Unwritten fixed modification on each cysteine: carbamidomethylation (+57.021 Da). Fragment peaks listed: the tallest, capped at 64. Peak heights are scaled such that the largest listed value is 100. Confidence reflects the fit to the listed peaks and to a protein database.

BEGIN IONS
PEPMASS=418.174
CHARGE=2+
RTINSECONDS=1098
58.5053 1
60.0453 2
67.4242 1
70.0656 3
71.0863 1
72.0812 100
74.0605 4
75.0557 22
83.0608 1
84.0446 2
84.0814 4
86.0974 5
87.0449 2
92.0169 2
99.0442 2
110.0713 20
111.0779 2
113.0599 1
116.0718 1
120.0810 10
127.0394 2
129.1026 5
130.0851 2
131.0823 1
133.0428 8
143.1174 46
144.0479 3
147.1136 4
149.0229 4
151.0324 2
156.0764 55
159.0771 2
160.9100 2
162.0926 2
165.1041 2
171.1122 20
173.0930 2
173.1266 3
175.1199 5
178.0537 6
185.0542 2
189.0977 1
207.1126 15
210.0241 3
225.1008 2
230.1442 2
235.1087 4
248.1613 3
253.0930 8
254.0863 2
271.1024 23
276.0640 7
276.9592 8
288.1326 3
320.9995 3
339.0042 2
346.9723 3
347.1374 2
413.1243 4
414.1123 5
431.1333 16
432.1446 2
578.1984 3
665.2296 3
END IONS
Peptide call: VASFCDH (prob. 0.95)
Modifications: only the fixed ones
Molecular formula: C35H50N10O12S
Theoretical neutral mass: 834.3330 Da
Intensity explained: 71%
Cleavages seen: 5 of 6
Order not fixed by the main ion series: V1-A2
What each peak is:
60.0453	imm S
72.0812	imm V
110.0713	imm H
120.0810	imm F
131.0823	internal AS-CO
133.0428	imm C(cam)
143.1174	a2
156.0764	y1
159.0771	internal AS
171.1122	b2
207.1126	internal SF-CO
235.1087	internal SF
253.0930	y2-H2O
271.1024	y2
276.0640	internal CD
413.1243	y3-H2O
431.1333	y3
578.1984	y4
665.2296	y5

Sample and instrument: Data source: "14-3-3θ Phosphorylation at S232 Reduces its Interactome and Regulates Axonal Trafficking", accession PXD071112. organism=Mus musculus. Recorded for this sample: material: cerebral cortex; genotype: Cre control; sex: male; time: 3 months of age; extract: anti-14-3-3θ immunoprecipitation. Cleavage enzyme: trypsin. Instrument = LTQ Orbitrap Velos; fragmentation = HCD.